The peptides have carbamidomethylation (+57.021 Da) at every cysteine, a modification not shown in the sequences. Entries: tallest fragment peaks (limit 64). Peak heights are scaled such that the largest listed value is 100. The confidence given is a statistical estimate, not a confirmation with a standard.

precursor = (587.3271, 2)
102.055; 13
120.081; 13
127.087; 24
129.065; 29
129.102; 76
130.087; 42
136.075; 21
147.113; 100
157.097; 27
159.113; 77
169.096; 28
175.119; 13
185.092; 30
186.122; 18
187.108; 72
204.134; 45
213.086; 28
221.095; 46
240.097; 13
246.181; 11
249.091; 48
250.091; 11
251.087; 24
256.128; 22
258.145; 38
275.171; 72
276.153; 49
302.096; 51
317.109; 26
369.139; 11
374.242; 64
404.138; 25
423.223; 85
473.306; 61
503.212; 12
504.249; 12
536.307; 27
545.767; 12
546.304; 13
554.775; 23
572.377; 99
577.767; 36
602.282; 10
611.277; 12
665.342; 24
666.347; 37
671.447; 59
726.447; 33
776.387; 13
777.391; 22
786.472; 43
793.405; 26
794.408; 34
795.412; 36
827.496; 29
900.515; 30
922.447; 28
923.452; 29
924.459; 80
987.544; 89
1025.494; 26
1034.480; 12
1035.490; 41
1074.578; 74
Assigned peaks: 147.113 (y1) | 204.134 (y2) | 275.171 (y3) | 374.242 (y4) | 473.306 (y5) | 572.377 (y6) | 671.447 (y7) | 786.472 (y8) | 900.515 (y9) | 987.544 (y10) | 1074.578 (y11) | 187.108 (b2) | 503.212 (b5) | 602.282 (b6) | 129.102 (y1-H2O) | 130.087 (y1-NH3) | 186.122 (y2-H2O) | 258.145 (y3-NH3) | 169.096 (b2-H2O) | 256.128 (b3-H2O) | 159.113 (a2) | 129.065 (int(AG)) | 317.109 (int(SND)) | 404.138 (int(SSND))
Proposed peptides:
1. VSSNDVVVVAGK [0.99]
Formula: C50H88N14O18
Calculated mass: 1172.6401 Da
Precursor mass error: -0.4 ppm
Matched intensity: 52%
Backbone bonds with an ion: 11 of 11
Taxon: Liquorilactobacillus hordei
Neutral mass: 1172.640 Da
Probably mixed in: M(+15.99)TEQEIFEK [z=2] - 249.091 (b2) | 276.153 (y2) | 423.223 (y3) | 536.307 (y4) | 793.405 (y6) | 922.447 (y7)

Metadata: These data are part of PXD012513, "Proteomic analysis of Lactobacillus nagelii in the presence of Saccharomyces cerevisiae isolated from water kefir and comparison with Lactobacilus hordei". Recorded for this sample: organism: Liquorilactobacillus hordei; strain: TMW 1.1822; material: whole culture cells; treatment: none (single culture); time: 10 hour; medium: water kefir medium. The digestion used trypsin. Acquisition details: instrument Q Exactive HF, fragmentation HCD.